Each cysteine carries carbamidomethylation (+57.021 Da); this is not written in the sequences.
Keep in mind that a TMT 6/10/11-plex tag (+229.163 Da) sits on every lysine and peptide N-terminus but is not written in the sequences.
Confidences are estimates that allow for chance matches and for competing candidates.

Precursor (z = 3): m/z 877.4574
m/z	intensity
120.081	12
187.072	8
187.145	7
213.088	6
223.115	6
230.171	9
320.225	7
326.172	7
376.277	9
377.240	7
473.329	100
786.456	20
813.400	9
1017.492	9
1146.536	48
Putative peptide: EYFGSFGEIETIELPTDPK
Probability: 0.90
Modified residues: only the fixed ones | Elemental formula: C116[13C]8H186N22[15N]2O38 | Matched intensity: 87% | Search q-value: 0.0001 | Protein: Heterogeneous nuclear ribonucleoprotein A/B (hnrnpabb, Q6NYA1) | Residues: 147-165 | Order not fixed by the main ion series: E1-S5, F6-G7, I9-L14, P15-D17
Ions assigned:
| m/z | ion |
|---|---|
| 120.08 | immonium F |
| 187.07 | internal GE |
| 213.09 | internal DP |
| 230.17 | whole tag |
| 376.28 | y1 |
| 473.33 | y2 |
| 786.46 | y5 |
| 813.40 | b5 |
| 1017.49 | b7 |
| 1146.54 | b8 |

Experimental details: The sample was obtained from Danio rerio. Sample details: material: testis; time: 21 days exposure. Enzyme: trypsin. Recorded on Q Exactive.